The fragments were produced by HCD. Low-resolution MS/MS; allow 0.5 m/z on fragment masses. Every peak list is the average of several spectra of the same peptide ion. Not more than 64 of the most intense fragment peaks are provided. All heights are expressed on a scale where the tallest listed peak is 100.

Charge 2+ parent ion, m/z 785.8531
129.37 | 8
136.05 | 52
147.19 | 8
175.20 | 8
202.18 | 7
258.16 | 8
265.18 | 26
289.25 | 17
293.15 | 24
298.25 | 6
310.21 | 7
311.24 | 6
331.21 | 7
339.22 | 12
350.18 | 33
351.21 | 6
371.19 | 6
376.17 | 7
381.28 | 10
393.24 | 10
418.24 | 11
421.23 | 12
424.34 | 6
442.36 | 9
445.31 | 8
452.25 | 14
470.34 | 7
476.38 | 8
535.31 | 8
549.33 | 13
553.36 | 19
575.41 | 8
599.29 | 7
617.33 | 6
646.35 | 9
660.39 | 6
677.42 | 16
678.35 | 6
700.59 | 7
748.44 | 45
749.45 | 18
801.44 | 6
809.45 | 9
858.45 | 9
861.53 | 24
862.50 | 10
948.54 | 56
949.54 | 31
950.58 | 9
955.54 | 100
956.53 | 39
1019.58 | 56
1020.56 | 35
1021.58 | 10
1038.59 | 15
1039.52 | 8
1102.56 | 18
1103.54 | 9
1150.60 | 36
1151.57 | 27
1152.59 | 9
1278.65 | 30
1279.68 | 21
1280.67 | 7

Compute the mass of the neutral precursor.
1569.692 Da, calculated as (m/z − 1.00728) × 2.

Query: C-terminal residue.
Arginine (R)

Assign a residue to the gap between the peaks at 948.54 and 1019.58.
The gap comes to 71.04. The residue that fits is alanine (A), residue mass 71.04.

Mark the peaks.
175.20 [y1 +R], 289.25 [y2 +N], 418.24 [y3 +E], 549.33 [y4 +M], 677.42 [y5 +Q], 748.44 [y6 +A], 861.53 [y7 +L], 948.54 [y8 +S], 1019.58 [y9 +A], 1150.60 [y10 +M], 1278.65 [y12 +GA], 293.15 [b2 +YE], 350.18 [b3 +G], 421.23 [b4 +A], 660.39 [y5-NH3], 535.31 [b5-NH3], 265.18 [a2], 393.24 [a4], 351.21 [b3 isotope], 678.35 [y5 isotope], 749.45 [y6 isotope], 862.50 [y7 isotope], 949.54 [y8 isotope], 1020.56 [y9 isotope], 1151.57 [y10 isotope], 1279.68 [y12 isotope]

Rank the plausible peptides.
YEGAMASLAQMENR, probability 0.99

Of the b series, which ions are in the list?
b2, b3 and b4.

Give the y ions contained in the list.
y1, y2, y3, y4, y5, y6, y7, y8, y9, y10 and y12.

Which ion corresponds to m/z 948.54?
The peak at m/z 948.54 belongs to y8, i.e. the last 8 residues (SLAQMENR), charge 1+.